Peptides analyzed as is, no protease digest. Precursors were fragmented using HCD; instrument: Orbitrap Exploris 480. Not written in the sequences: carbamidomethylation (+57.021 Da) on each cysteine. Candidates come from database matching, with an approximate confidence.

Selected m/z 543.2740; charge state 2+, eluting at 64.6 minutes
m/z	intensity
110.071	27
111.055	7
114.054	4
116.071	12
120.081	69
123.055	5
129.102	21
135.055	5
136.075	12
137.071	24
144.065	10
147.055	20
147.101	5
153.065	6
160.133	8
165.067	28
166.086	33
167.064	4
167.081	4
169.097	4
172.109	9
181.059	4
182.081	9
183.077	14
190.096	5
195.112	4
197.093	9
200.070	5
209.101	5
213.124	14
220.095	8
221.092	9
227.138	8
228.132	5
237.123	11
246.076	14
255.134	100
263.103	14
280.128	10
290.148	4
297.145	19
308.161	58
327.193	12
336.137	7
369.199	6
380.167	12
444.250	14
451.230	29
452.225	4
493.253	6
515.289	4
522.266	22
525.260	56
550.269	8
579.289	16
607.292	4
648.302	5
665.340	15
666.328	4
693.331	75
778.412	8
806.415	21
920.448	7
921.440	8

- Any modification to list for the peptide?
  Yes. Mods: acetylation on the N-terminus.

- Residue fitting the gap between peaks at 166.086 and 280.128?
  The spacing comes out at 114.042. That corresponds to asparagine (N), residue mass 114.043.

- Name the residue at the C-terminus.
  Phenylalanine [F].

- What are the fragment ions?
  166.09 -> y1 | 280.13 -> y2 | 144.07 -> b1 | 451.23 -> b4 | 522.27 -> b5 | 579.29 -> b6 | 290.15 -> b6++ | 693.33 -> b7 | 806.42 -> b8 | 263.10 -> y2-NH3 | 197.09 -> b2-H2O | 116.07 -> a1 | 665.34 -> a7 | 380.17 -> internal-HAGN | 110.07 -> imm H | 120.08 -> imm F

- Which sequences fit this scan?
  [Acetyl]-TAVHAGNINF (high, 99%)

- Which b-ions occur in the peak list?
  b1, b4, b5, b6, b7 and b8.

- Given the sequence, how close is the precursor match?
  The calculated value is m/z 543.2724, and the resulting error is +3.0 ppm.

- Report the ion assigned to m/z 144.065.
  The ion observed at m/z 144.065 is b1. It represents the first residue (T), charge 1+.

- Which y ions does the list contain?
  y1 and y2.